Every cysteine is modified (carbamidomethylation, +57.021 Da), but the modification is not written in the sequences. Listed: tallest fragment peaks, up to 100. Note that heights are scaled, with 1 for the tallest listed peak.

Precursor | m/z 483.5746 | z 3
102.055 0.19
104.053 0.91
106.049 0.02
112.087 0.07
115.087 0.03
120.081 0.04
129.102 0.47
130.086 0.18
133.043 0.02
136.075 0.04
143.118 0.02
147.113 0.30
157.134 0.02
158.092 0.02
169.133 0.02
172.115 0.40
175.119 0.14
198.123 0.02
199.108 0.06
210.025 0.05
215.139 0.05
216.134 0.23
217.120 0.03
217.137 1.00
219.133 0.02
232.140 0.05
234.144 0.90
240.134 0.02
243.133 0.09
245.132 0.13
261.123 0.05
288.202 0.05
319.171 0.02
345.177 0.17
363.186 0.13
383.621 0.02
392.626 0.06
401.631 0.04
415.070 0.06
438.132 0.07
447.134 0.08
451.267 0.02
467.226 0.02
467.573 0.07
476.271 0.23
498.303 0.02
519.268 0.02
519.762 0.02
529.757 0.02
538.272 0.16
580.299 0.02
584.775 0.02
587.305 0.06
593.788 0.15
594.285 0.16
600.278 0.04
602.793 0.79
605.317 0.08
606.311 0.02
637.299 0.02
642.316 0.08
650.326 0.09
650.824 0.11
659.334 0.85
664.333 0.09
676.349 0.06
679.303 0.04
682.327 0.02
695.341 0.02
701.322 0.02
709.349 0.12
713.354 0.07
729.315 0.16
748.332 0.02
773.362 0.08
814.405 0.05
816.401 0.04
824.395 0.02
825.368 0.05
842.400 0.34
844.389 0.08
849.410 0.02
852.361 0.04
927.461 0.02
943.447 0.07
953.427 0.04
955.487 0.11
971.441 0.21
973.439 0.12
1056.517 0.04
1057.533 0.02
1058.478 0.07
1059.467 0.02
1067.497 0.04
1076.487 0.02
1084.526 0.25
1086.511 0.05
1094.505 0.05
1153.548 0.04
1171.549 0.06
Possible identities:
1) MLERENAELESK (0.99)
PTMs: none; Formula: C59H101N17O23S; Mass error: +2.9 ppm; Share of listed intensity explained: 67%; Source protein: Keratin, type I cytoskeletal 39 (KRT39, Q6A163); Species: Homo sapiens; Order taken from the database: R4-N6
Fragment assignments: 102.055 immonium E; 104.053 immonium M; 112.087 immonium R-NH3; 129.102 y1-H2O; 130.086 y1-NH3; 147.113 y1; 215.139 internal-LE-CO; 216.134 y2-H2O; 217.120 y2-NH3; 217.137 a2; 234.144 y2; 243.133 internal-LE; 245.132 b2; 345.177 y3-H2O; 363.186 y3; 476.271 y4; 529.757 y9-NH3++; 538.272 y9++; 587.305 y5-H2O; 593.788 y10-H2O++; 594.285 y10-NH3++; 602.793 y10++; 605.317 y5; 650.326 y11-H2O++; 650.824 y11-NH3++; 659.334 y11++; 676.349 y6; 773.362 b6; 816.401 a7; 844.389 b7; 973.439 b8; 1057.533 y9-H2O

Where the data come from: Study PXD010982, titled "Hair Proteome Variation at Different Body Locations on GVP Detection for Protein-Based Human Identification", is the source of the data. The sample is from Homo sapiens. Single hairs solubilised by ultrasonication in DTT/ammonium bicarbonate/sodium dodecanoate, alkylated, detergent removed by ethyl acetate extraction, spin-filter concentrated, trypsin digested; nano-LC C18 107-min gradient, Q Exactive Plus, positive mode, data-dependent top-10 HCD. Conditions of this sample: material: hair. enzyme=trypsin. Fragmentation was done with HCD.